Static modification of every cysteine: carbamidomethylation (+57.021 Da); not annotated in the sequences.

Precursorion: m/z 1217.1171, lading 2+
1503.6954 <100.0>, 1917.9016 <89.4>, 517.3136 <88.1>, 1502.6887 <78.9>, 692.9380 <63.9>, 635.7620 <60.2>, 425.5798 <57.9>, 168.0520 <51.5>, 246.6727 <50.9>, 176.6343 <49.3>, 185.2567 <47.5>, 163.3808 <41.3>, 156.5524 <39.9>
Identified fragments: b4 = 517.3136, y13 = 1502.6887, y13 isotope = 1503.6954
Ranked matches:
1. KQFLPVAFPVGNAFSYYQSNR: weak

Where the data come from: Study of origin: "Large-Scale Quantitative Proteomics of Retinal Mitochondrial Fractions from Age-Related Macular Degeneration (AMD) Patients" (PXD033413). Origin (species): Homo sapiens. Label-free quantitative proteomics of organelle (mitochondria)-enriched fractions of retinal pigment epithelium from human donor eyes, comparing donors without AMD (Minnesota Grading System stage 1) with donors with early AMD (stage 2). The aim is to find dysregulation of the RPE mitochondrial proteome during the transition from healthy aging to early AMD. Conditions of this sample: material: retinal pigment epithelium, organelle-enriched fraction; clinical group: early AMD (Minnesota Grading System stage 2). Proteins were digested with trypsin. The mass spectrometer was Orbitrap Fusion Lumos.